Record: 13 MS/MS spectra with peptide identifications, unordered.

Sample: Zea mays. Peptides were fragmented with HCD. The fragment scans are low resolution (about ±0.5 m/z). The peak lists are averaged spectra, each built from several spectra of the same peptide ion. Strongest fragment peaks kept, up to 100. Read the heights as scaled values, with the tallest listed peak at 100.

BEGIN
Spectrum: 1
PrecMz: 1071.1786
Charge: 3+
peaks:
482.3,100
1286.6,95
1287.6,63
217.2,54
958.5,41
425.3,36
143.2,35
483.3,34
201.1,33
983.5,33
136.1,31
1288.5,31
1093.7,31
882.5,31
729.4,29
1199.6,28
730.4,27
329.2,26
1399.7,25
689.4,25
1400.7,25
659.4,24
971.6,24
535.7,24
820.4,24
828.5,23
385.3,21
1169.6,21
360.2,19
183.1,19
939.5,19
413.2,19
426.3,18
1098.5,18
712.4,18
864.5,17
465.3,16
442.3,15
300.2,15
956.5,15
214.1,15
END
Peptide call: VALQSDDVELVAVNDPFISTDYMTYMFK (prob. 90%)
PTMs: none | Bond coverage: 11 of 27 | Residues whose order the peaks leave open: V1-D7, E9-V11, A12-F17, T24-Y25, M26-K28
Ions assigned: {"136.1": "imm Y", "143.2": "a2", "425.3": "y3", "482.3": "b5-NH3", "483.3": "b5-NH3 isotope", "689.4": "y5", "712.4": "b7-NH3", "729.4": "b7", "820.4": "y6", "828.5": "b8", "939.5": "b9-H2O", "983.5": "y7", "1098.5": "y8", "1169.6": "b11", "1199.6": "y9", "1286.6": "y10", "1287.6": "y10 isotope", "1399.7": "y11"}

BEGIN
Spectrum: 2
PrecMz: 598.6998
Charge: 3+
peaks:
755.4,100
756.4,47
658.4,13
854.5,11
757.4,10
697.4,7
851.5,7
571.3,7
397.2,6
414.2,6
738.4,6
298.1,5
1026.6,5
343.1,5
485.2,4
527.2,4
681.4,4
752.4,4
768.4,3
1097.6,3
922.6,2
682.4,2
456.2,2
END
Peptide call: VAIASALAATAVPSLVLAR (prob. 90%)
PTMs: none | Bond coverage: 6 of 18 | Residues whose order the peaks leave open: V1-A8, T10-A11, L15-R19
Ions assigned: {"414.2": "a5", "485.2": "a6", "571.3": "y5", "658.4": "y6", "697.4": "b8", "738.4": "y7-NH3", "755.4": "y7", "756.4": "y7 isotope", "768.4": "b9", "851.5": "b10-H2O", "854.5": "y8", "922.6": "b11-H2O", "1026.6": "y10", "1097.6": "y11"}

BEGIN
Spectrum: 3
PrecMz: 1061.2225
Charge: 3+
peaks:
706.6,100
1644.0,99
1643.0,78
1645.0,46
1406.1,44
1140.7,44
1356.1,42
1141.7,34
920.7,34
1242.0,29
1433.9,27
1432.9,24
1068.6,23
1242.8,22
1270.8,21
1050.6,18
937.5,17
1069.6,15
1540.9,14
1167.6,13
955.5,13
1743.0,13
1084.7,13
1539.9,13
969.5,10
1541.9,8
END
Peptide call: TTGIVLDSGDGVSHTVPIYEGYTLPHAILR (prob. 90%)
PTMs: none | Bond coverage: 8 of 29 | Residues whose order the peaks leave open: T2-I4, V5-D7, S8-V16, P17-I18, Y19-E20, G21-Y22, T23-L24, P25-R30
Ions assigned: {"706.6": "y6", "920.7": "y8", "937.5": "y26 3+", "1140.7": "y10", "1141.7": "y10 isotope", "1242.0": "y23 2+", "1356.1": "y25 2+ or b26 2+", "1432.9": "y12", "1433.9": "y12 isotope", "1539.9": "b16", "1540.9": "y29 2+", "1643.0": "y14", "1644.0": "y14 isotope"}

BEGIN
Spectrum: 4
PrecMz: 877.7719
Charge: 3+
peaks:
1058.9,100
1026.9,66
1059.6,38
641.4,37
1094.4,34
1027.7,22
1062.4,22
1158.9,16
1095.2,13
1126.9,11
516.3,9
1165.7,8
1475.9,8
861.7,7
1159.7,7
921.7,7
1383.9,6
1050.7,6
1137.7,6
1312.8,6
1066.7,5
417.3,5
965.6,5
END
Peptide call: SDLEAPIAIRPTSETVM[Oxidation]YPYFSK (prob. 90%)
PTMs: oxidation on M17 | Bond coverage: 7 of 22 | Residues whose order the peaks leave open: S1-L3, P6-I9, P11-T15, V16-Y18, P19-K23
Ions assigned: {"417.3": "a4", "516.3": "b5", "641.4": "y5", "861.7": "y14 2+", "1050.7": "y8", "1058.9": "y18 2+", "1066.7": "b10", "1094.4": "y19 2+", "1158.9": "y20 2+"}

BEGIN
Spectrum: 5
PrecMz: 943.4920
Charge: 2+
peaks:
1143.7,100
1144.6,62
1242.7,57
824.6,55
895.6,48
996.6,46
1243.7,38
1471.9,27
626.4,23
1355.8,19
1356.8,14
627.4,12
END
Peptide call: SQTVDLVFTAHPTQSVR (prob. 90%)
PTMs: none | Bond coverage: 6 of 16 | Residues whose order the peaks leave open: S1-D5, H11-R17
Ions assigned: {"626.4": "b6-H2O", "824.6": "y7", "895.6": "y8", "996.6": "y9", "1143.7": "y10", "1144.6": "y10 isotope", "1242.7": "y11", "1243.7": "y11 isotope", "1355.8": "y12", "1356.8": "y12 isotope"}

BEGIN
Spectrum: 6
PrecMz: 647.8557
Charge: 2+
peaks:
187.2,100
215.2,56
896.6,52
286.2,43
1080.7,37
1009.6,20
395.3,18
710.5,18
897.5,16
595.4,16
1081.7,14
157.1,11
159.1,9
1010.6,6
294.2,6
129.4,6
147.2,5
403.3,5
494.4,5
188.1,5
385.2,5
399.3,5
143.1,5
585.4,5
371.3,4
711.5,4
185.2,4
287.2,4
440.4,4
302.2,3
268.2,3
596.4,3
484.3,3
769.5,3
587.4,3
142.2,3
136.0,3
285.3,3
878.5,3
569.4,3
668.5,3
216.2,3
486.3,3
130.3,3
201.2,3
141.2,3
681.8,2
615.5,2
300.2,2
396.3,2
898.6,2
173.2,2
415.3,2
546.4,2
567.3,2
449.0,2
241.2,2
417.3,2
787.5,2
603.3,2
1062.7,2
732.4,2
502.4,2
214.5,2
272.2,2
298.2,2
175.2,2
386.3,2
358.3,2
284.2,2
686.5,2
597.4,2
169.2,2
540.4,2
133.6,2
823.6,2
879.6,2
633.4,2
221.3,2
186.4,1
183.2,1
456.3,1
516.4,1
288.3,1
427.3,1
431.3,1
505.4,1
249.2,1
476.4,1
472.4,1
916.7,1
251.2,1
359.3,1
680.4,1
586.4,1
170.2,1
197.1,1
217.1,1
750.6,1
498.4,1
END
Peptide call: TLAIWDTVTFK (prob. 99%)
PTMs: none | Bond coverage: 9 of 10 | Residues whose order the peaks leave open: T1-L2
Ions assigned: {"147.2": "y1", "159.1": "imm W", "187.2": "a2", "215.2": "b2", "268.2": "b3-H2O", "286.2": "b3", "294.2": "y2", "371.3": "a4", "395.3": "y3", "396.3": "y3 isotope", "399.3": "b4", "494.4": "y4", "567.3": "b5-H2O", "585.4": "b5", "586.4": "b5 isotope", "595.4": "y5", "596.4": "y5 isotope", "710.5": "y6", "711.5": "y6 isotope", "878.5": "y7-H2O", "879.6": "y7-H2O isotope", "896.6": "y7", "897.5": "y7 isotope", "1009.6": "y8", "1010.6": "y8 isotope", "1080.7": "y9", "1081.7": "y9 isotope"}

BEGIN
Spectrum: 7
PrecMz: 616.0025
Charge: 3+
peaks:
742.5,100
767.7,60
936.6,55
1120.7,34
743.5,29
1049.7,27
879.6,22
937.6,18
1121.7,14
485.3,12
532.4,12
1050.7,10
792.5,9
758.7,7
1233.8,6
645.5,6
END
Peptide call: VNVN[Deamidated]GGAIALGHPLGATGAR (prob. 95%)
PTMs: deamidation on N4 | Bond coverage: 10 of 19 | Residues whose order the peaks leave open: V1-V3, N4-G5, G6-A7, G15-R20
Ions assigned: {"485.3": "b5", "532.4": "y6", "645.5": "y7", "742.5": "y8", "743.5": "y8 isotope", "758.7": "y17-H2O 2+", "767.7": "y17 2+", "879.6": "y9", "936.6": "y10", "937.6": "y10 isotope", "1049.7": "y11", "1050.7": "y11 isotope", "1120.7": "y12", "1121.7": "y12 isotope", "1233.8": "y13"}

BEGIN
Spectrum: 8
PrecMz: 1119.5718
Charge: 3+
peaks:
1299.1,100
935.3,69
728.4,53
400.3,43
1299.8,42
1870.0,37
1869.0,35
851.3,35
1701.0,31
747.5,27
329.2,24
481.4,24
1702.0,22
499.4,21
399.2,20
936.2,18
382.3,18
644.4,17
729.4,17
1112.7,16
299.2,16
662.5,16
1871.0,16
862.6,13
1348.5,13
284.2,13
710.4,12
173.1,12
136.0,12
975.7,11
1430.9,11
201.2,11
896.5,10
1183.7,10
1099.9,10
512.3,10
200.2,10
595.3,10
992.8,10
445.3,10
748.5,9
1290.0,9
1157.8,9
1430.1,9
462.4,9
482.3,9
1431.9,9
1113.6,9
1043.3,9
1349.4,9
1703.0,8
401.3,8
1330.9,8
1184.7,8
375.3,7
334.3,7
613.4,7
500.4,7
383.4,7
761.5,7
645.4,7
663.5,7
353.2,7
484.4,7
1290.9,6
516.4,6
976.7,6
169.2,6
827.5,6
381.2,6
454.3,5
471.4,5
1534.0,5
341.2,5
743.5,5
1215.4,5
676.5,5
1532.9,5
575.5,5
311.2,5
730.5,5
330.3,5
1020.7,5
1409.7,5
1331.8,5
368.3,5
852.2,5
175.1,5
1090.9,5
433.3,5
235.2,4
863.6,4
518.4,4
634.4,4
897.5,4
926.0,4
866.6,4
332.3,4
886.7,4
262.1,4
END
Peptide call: SIQAVYVPADDLTDPAPATTFAHLDATTVLSR (prob. 99%)
PTMs: none | Bond coverage: 25 of 31 | Residues whose order the peaks leave open: S1-I2, P8-D11, P17-A18, T28-V29
Ions assigned: {"136.0": "imm Y", "173.1": "a2", "175.1": "y1", "201.2": "b2", "262.1": "y2", "311.2": "b3-H2O", "329.2": "b3", "375.3": "y3", "382.3": "b4-H2O", "400.3": "b4", "401.3": "b4 isotope", "471.4": "a5", "481.4": "b5-H2O", "499.4": "b5", "500.4": "b5 isotope", "575.5": "y5", "644.4": "b6-H2O", "662.5": "b6", "663.5": "b6 isotope", "676.5": "y6", "743.5": "b7-H2O", "747.5": "y7", "748.5": "y7 isotope", "761.5": "b7", "851.3": "y16 2+", "862.6": "y8", "863.6": "y8 isotope", "886.7": "y17 2+", "926.0": "y18-H2O 2+", "935.3": "y18 2+", "975.7": "y9", "976.7": "y9 isotope", "992.8": "y19 2+", "1043.3": "y20 2+", "1099.9": "y21 2+", "1112.7": "y10", "1113.6": "y10 isotope", "1183.7": "y11", "1184.7": "y11 isotope", "1299.1": "y25 2+", "1330.9": "y12", "1331.8": "y12 isotope", "1348.5": "y26 2+", "1430.1": "y27 2+", "1431.9": "y13", "1532.9": "y14", "1534.0": "y14 isotope", "1701.0": "y16", "1702.0": "y16 isotope", "1869.0": "y18", "1870.0": "y18 isotope"}

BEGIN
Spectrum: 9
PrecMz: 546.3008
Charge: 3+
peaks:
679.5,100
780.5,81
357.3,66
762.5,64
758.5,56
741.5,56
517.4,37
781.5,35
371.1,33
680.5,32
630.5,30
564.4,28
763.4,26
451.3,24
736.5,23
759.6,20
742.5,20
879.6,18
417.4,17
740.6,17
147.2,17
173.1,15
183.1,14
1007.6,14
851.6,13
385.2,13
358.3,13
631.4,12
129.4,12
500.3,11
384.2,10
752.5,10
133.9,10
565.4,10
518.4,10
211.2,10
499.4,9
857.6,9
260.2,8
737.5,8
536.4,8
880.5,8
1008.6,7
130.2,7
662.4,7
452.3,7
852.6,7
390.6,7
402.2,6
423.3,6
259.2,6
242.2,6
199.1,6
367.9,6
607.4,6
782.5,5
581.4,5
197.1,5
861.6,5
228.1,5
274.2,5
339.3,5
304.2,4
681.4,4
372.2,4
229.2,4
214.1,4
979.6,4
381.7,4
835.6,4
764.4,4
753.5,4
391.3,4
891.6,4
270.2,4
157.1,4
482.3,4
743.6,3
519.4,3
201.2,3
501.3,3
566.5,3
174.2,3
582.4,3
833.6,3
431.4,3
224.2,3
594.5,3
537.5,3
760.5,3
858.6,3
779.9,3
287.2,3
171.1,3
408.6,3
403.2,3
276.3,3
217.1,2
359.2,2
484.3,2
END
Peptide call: RFFLDTVQIC[Carbamidomethyl]PLK (prob. 99%)
PTMs: carbamidomethylation on C10 | Bond coverage: 11 of 12 | Residues whose order the peaks leave open: R1-F2
Ions assigned: {"147.2": "y1", "260.2": "y2", "276.3": "a2", "287.2": "b2-NH3", "304.2": "b2", "357.3": "y3", "358.3": "y3 isotope", "451.3": "b3", "452.3": "b3 isotope", "499.4": "y4-H2O", "500.3": "y4-NH3", "501.3": "y4-NH3 isotope", "517.4": "y4", "518.4": "y4 isotope", "536.4": "a4", "564.4": "b4", "565.4": "b4 isotope", "630.5": "y5", "631.4": "y5 isotope", "662.4": "b5-NH3", "679.5": "b5", "680.5": "b5 isotope", "758.5": "y6", "759.6": "y6 isotope", "762.5": "b6-H2O", "763.4": "b6-H2O isotope", "780.5": "b6", "781.5": "b6 isotope", "857.6": "y7", "858.6": "y7 isotope", "879.6": "b7", "880.5": "b7 isotope", "1007.6": "b8", "1008.6": "b8 isotope"}

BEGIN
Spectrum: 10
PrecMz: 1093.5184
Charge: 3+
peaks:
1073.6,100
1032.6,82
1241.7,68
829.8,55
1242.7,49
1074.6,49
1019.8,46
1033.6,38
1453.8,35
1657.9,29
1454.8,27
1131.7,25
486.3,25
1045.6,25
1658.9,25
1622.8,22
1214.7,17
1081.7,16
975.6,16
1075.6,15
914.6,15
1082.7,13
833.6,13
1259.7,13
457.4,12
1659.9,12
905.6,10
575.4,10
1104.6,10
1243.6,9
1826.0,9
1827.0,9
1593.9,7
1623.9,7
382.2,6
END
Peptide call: RGEEEASATAAPAPDPAPAETQVGAAEELASER (prob. 90%)
PTMs: none | Bond coverage: 10 of 32 | Residues whose order the peaks leave open: R1-A11, P12-A13, P14-D15, P16-A17, P18-T21, L29-R33
Ions assigned: {"457.4": "b9-H2O 2+", "575.4": "y5", "829.8": "y16 2+", "833.6": "y7", "914.6": "b9-NH3", "975.6": "y9", "1019.8": "y20 2+", "1032.6": "y10", "1033.6": "y10 isotope", "1045.6": "a11", "1073.6": "b11", "1131.7": "y11", "1214.7": "b26-H2O 2+", "1241.7": "b13", "1242.7": "b13 isotope", "1259.7": "y12", "1453.8": "b15", "1454.8": "b15 isotope", "1593.9": "a17", "1657.9": "y16", "1658.9": "y16 isotope", "1826.0": "y18", "1827.0": "y18 isotope"}

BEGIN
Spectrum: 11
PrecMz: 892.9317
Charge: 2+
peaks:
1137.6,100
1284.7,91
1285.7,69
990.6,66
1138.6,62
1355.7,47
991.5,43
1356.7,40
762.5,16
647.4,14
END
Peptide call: SGLATAFFNDNNSSLAR (prob. 90%)
PTMs: none | Bond coverage: 5 of 16 | Residues whose order the peaks leave open: S1-T5, N9-N11, N12-R17
Ions assigned: {"647.4": "y6", "990.6": "y9", "991.5": "y9 isotope", "1137.6": "y10", "1284.7": "y11", "1285.7": "y11 isotope", "1355.7": "y12", "1356.7": "y12 isotope"}

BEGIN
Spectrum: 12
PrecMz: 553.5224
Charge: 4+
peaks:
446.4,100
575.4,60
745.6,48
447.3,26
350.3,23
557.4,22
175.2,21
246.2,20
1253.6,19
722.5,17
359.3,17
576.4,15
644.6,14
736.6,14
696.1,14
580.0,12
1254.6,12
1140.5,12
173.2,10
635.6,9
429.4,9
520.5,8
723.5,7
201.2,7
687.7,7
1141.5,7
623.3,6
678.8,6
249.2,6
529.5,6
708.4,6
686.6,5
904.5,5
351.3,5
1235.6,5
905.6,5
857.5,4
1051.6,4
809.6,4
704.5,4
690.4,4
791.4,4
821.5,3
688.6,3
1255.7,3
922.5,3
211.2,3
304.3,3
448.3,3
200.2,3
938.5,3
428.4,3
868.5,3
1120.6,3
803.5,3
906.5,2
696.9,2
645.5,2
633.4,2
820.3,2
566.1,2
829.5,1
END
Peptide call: VHLGDTPHSLTESDFESLAR (prob. 99%)
PTMs: none | Bond coverage: 12 of 19 | Residues whose order the peaks leave open: V1-L3, G4-T6, P7-H8, S9-L10, S13-D14
Ions assigned: {"175.2": "y1", "246.2": "y2", "350.3": "b3", "351.3": "b3 isotope", "359.3": "y3", "428.4": "y4-H2O", "429.4": "b8 2+ or y4-NH3", "446.4": "y4", "447.3": "y4 isotope", "520.5": "b10-H2O 2+", "529.5": "b10 2+", "557.4": "y5-H2O", "575.4": "y5", "576.4": "y5 isotope", "580.0": "b11 2+", "623.3": "b6", "635.6": "b12-H2O 2+", "644.6": "b12 2+", "704.5": "y6-H2O", "722.5": "y6", "723.5": "y6 isotope", "736.6": "b14-H2O 2+", "745.6": "b14 2+", "857.5": "b8", "922.5": "y17-H2O 2+"}

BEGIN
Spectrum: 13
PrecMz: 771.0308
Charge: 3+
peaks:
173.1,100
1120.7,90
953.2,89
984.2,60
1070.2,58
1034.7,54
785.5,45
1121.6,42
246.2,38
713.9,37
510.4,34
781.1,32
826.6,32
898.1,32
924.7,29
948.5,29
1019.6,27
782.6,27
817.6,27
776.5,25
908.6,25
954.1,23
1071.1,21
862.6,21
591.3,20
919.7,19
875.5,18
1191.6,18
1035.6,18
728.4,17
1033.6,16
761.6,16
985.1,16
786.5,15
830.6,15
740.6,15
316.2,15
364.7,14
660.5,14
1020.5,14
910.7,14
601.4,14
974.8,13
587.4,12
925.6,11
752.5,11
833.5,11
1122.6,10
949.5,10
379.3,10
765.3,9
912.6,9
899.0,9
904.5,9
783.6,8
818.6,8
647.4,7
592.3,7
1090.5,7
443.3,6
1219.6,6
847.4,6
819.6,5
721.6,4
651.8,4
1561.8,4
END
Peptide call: TAAYGHFGRDDPDFTWEVVK (prob. 99%)
PTMs: none | Bond coverage: 13 of 19 | Residues whose order the peaks leave open: T1-A2, G8-D11, P12-D13, V19-K20
Ions assigned: {"173.1": "b2", "246.2": "y2", "379.3": "a4", "587.4": "b11-H2O 2+", "601.4": "b6", "660.5": "y5", "713.9": "y18 3+", "761.6": "y6", "765.3": "p-H2O 3+", "782.6": "y13 2+", "817.6": "b15-H2O 2+", "826.6": "b15 2+", "908.6": "y7", "910.7": "b16-H2O 2+", "919.7": "b16 2+", "924.7": "y15 2+", "953.2": "y16 2+", "984.2": "b17 2+", "1033.6": "b18 2+", "1034.7": "y17 2+", "1070.2": "y18 2+", "1120.7": "y9", "1121.6": "y9 isotope", "1191.6": "b11"}